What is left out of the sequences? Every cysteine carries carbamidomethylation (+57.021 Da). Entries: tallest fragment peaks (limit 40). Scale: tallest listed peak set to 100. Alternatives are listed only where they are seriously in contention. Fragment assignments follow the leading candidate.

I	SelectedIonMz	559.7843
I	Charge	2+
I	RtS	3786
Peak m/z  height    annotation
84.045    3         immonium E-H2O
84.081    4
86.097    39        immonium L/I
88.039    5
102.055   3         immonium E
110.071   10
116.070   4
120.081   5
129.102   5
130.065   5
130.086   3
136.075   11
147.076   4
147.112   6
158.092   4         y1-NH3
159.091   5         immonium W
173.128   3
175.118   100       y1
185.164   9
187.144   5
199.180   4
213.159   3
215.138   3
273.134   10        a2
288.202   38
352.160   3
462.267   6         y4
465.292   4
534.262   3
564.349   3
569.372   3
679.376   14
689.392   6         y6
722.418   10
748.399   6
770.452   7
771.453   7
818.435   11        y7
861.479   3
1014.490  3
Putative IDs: {"NWENISLSR": 0.95}
PTMs: none
Formula: C48H75N15O16
Mass error: +2.2 ppm
Share of listed intensity explained: 50%
Bonds covered: 4 of 8
Protein: Ribonuclease H2 subunit B (RNH202, Q05635)
Residues: 173-181
Order not fixed by the main ion series: N1-W2, N4-I5, S6-S8

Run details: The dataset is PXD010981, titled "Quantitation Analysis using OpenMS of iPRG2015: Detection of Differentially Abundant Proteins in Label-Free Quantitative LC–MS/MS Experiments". Sample from Saccharomyces cerevisiae. Conditions of this sample: strain: S288c (ATCC 204508); material: tryptic digest of whole cells with spiked-in protein digests; spike-in mixture: sample 1. Protein digestion was performed with trypsin. Acquisition: HCD on Q Exactive.